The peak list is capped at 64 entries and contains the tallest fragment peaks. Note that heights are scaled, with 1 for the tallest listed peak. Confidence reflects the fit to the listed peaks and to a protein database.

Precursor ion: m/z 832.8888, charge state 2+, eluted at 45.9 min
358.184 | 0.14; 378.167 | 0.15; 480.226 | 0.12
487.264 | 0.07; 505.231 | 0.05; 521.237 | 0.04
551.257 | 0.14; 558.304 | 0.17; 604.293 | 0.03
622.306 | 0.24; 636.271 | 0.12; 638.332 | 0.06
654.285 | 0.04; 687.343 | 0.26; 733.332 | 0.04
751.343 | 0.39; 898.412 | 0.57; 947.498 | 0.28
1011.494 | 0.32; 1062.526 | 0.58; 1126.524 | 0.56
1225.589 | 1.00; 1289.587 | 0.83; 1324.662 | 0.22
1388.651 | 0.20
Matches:
  EFVYDLFEAATGM[Oxidation]R (very high)
Modifications: oxidation on M13; Explained intensity: 97%; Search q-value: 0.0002; Species: Arabidopsis thaliana; Residues whose order the peaks leave open: E1-F2, T11-R14
Assigned peaks: 378.17 [VYD internal], 480.23 [y4], 487.26 [y5-CH4SO], 505.23 [DLFE internal], 521.24 [b4-H2O], 551.26 [y5], 558.30 [y6-CH4SO], 604.29 [y6-H2O], 622.31 [y6], 636.27 [b5-H2O], 654.29 [b5], 687.34 [y7-CH4SO], 733.33 [y7-H2O], 751.34 [y7], 898.41 [y8], 947.50 [y9-CH4SO], 1011.49 [y9], 1062.53 [y10-CH4SO], 1126.52 [y10], 1225.59 [y11-CH4SO], 1289.59 [y11], 1324.66 [y12-CH4SO], 1388.65 [y12]

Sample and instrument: Sample species: Arabidopsis thaliana. Recorded for this sample: strain: Col-0; time: 2.5 weeks growth; medium: soil, 16 hour photoperiod. Enzyme used for proteolysis: trypsin. Which instrument? Q Exactive.